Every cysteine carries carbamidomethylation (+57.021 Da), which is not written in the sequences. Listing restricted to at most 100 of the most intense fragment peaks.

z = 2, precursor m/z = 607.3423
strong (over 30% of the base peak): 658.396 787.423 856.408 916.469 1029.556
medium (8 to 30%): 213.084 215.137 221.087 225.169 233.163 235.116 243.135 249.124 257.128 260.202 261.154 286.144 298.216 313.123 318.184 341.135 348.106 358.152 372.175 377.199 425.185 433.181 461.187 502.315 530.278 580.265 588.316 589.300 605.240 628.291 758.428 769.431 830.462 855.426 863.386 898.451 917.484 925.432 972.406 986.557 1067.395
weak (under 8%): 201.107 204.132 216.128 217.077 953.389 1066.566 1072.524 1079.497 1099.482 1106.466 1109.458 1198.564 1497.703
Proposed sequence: ALIEEGVLQGGK (prob. 99%)
Formula: C53H92N14O18
Monoisotopic mass: 1212.6714 Da
Backbone bonds with an ion: 6 of 11
Measured neutral mass: 1212.670 Da
Residues whose order the peaks leave open: A1-L2, G6-Q9, G11-K12
Annotation:
| m/z | ion |
|---|---|
| 204.13 | y2 +GK |
| 261.15 | y3 +G |
| 658.40 | y7 |
| 787.42 | y8 +E |
| 916.47 | y9 +E |
| 1029.56 | y10 +I |
| 298.22 | b3 +ALI |
| 769.43 | y8-H2O |
| 898.45 | y9-H2O |
| 372.18 | internal IEE |

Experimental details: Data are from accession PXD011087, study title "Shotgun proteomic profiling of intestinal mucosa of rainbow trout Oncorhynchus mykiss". Biological source: Oncorhynchus mykiss. Rainbow trout were bath-exposed to Yersinia ruckeri biotype 1 (CSF007-82) or biotype 2 (A7959-11), or mock-exposed to sterile broth, and the posterior intestinal mucosa was sampled to profile proteome changes. Pools of three fish form three biological replicates per group; these runs are the information-dependent acquisition runs at 3 days post exposure. Recorded for this sample: material: posterior intestinal mucosa; treatment: Yersinia ruckeri biotype 2 (A7959-11) bath exposure; time: 3 days post exposure; extract: FASP tryptic digest. The digest was prepared with trypsin. Data were collected on TripleTOF 5600.